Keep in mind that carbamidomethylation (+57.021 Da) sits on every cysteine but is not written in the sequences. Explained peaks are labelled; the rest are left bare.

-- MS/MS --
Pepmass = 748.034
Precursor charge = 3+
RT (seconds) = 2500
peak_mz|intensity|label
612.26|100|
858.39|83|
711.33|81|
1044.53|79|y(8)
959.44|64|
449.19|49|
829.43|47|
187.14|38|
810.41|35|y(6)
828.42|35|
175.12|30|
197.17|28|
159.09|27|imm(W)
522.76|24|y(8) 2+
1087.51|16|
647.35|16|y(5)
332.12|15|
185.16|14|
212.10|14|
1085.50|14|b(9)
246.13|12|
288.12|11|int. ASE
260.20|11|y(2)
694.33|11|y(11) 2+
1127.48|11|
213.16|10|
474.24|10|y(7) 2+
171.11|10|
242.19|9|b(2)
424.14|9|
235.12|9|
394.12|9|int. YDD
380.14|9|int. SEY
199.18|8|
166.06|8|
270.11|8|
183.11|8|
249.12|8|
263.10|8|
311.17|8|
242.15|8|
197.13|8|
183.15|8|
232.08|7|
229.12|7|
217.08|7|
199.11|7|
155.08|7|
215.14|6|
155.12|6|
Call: KIASEYYDDLPHYNSWIK, 0.90
Formula: C105H148N24O31
Theoretical neutral mass: 2241.0742 Da
Intensity explained: 25%
Bonds covered: 8 of 17
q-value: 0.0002
Protein: Sphingolipid delta(4)-desaturase DES1 (Degs1, O09005)
Taxon: Mus musculus
Precursor neutral mass: 2241.080 Da
Order taken from the database: K1-I2, A3-Y7, N14-W16, I17-K18

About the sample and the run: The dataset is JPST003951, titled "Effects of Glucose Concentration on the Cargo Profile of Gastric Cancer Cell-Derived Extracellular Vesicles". The material is from Mus musculus. Conditions of this sample: strain: GAN-KP gastric cancer cells; material: extracellular vesicles from conditioned medium. Proteolysis was carried out with trypsin. Acquisition instrument: Q Exactive.